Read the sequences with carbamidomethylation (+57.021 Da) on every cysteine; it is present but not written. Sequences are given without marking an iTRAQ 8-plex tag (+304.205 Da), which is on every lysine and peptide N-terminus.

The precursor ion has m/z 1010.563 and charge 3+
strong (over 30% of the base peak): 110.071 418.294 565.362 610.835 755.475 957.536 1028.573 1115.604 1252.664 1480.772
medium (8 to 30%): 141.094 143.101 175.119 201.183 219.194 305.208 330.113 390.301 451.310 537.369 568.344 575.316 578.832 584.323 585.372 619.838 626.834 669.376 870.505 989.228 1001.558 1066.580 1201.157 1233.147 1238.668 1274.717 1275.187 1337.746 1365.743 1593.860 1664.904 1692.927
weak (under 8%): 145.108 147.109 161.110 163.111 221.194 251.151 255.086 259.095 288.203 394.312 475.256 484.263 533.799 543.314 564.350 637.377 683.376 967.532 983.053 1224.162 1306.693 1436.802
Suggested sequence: IFPM(ox)TGVTAVVLDLHSASDGLPSLLR
Confidence: confident, 99%
Modifications: oxidation on M4
Formula: C129[13C]7H225N34[15N]O40S
Organism: Phaeodactylum tricornutum
Observed mass: 3028.667 Da
Stretches of unproven order: P3-G6, T8-A9, G20-L21, P22-L24
Labelled peaks: H immonium at 110.07, y(1) at 175.12, internal LH at 251.15, y(2) at 288.20, a(1) at 390.30, b(1) at 418.29, a(2) at 537.37, b(2) at 565.36, y(5)-NH3 at 568.34, y(5) at 585.37, y(12)++ at 626.83, y(13)++ at 683.38, y(7) at 755.48, y(8) at 870.51, y(9) at 957.54, b(6) at 967.53, parent-CH4SO+++ at 989.23, b(16)++ at 1001.56, y(10) at 1028.57, b(7) at 1066.58, y(11) at 1115.60, y(24)-CH4SO++ at 1201.16, y(24)-H2O++ at 1224.16, y(24)++ at 1233.15, b(9) at 1238.67, y(12) at 1252.66, y(25)++ at 1306.69, b(10) at 1337.75, y(13) at 1365.74, b(11) at 1436.80, y(14) at 1480.77, y(15) at 1593.86, b(13) at 1664.90, y(16) at 1692.93

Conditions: The sample was taken from Phaeodactylum tricornutum. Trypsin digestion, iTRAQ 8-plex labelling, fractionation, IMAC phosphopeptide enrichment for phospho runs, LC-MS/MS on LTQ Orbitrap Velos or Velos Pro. Recorded for this sample: material: cells. The digest was prepared with trypsin. The data come from LTQ Orbitrap Velos.